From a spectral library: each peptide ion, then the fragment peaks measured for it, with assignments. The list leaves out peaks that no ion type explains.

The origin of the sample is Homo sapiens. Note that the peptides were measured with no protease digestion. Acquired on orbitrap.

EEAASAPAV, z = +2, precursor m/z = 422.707
[70.07, 1000] imm. P / [72.08, 641] imm. V / [84.05, 71] imm. E-H2O / [102.06, 79] a1 / [118.09, 646] y1 / [141.07, 21] internal AS-H2O / [141.10, 92] internal AP-CO / [159.08, 32] internal AS / [169.10, 263] internal AP / [189.12, 117] y2
[201.09, 54] internal EA / [231.10, 29] a2 / [240.13, 37] internal APA / [241.08, 75] b2-H2O / [259.09, 65] b2 / [286.18, 355] y3 / [312.12, 228] b3-H2O / [330.13, 88] b3 / [383.16, 145] b4-H2O / [401.17, 60] b4
[470.19, 257] b5-H2O / [488.20, 34] b5 / [531.24, 19] a6 / [541.23, 216] b6-H2O / [559.24, 185] b6 / [638.28, 22] b7-H2O
Probability: 0.99

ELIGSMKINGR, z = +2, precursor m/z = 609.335
[84.08, 22] imm. K-NH3 / [86.10, 241] imm. L/I / [102.06, 18] a1 / [175.12, 37] y1 / [215.14, 312] a2 / [225.12, 48] b2-H2O / [232.14, 24] y2 / [240.14, 12] internal IGS-H2O / [243.13, 273] b2 / [258.15, 17] internal IGS
[294.19, 13] y5++ / [338.21, 23] b3-H2O / [346.18, 75] y3 / [359.71, 18] y6++ / [459.27, 135] y4 / [482.26, 18] b5-H2O / [570.34, 10] y5-NH3 / [587.36, 144] y5 / [718.40, 128] y6 / [805.44, 203] y7
[844.45, 54] y8-H2O / [845.43, 39] y8-NH3 / [862.46, 1000] y8 / [975.54, 730] y9 / [1088.62, 101] y10 / [1217.67, 714] precursor
Probability: 0.99

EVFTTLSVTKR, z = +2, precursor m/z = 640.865
[102.06, 24] a1 / [120.08, 343] imm. F / [175.12, 157] y1 / [201.12, 483] a2 / [211.11, 63] b2-H2O / [221.13, 53] internal FT-CO / [229.12, 277] b2 / [231.11, 21] internal FT-H2O / [249.12, 59] internal FT / [303.21, 20] y2
[352.22, 17] y6++ / [358.18, 47] b3-H2O / [376.19, 36] b3 / [393.75, 42] y7-H2O++ / [404.26, 81] y3 / [453.27, 98] y8++ / [459.22, 46] b4-H2O / [503.33, 88] y4 / [560.27, 33] b5-H2O / [590.36, 404] y5
[703.45, 343] y6 / [786.48, 14] y7-H2O / [804.49, 573] y7 / [887.53, 15] y8-H2O / [888.52, 13] y8-NH3 / [905.54, 548] y8 / [1034.59, 102] y9-H2O / [1035.58, 13] y9-NH3 / [1052.61, 1000] y9 / [1151.67, 49] y10
Probability: 0.99

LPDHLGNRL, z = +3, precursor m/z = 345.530
[86.10, 1000] imm. L/I / [110.07, 225] imm. H / [185.09, 40] internal PD-CO / [213.09, 43] internal PD / [223.16, 39] internal HL-CO / [225.10, 20] internal DH-CO / [251.15, 48] internal HL / [253.09, 91] internal DH / [328.18, 42] internal GNR / [350.15, 123] internal PDH
[366.18, 22] internal DHL / [402.25, 25] y3 / [435.23, 24] a4 / [459.27, 570] y4 / [463.23, 34] b4 / [572.35, 383] y5 / [709.41, 632] y6 / [806.43, 45] y7-H2O / [824.44, 298] y7 / [903.48, 172] b8
[921.49, 507] y8
Probability: 0.99